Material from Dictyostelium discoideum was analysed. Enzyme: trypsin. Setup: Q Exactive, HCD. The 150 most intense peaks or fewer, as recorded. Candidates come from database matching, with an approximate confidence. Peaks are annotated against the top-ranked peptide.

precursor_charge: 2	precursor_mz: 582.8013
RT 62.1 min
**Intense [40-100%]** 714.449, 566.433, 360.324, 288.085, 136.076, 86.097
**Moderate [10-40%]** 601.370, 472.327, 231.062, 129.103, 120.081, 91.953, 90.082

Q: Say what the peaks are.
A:
| m/z | ion |
|---|---|
| 472.33 | y4 |
| 601.37 | y5 |
| 714.45 | y6 |
| 231.06 | b2 |
| 288.09 | b3 |
| 86.10 | imm. L/I |
| 136.08 | imm. Y |

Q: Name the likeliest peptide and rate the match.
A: DDGYLEAILR [confident, 99%]

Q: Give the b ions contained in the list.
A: b2 and b3.

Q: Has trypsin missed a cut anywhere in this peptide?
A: None.

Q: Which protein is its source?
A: V-type proton ATPase subunit d (vatD-1, P54641), residues 18 to 27.

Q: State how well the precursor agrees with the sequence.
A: Computed m/z 582.7984, giving +5.0 ppm error.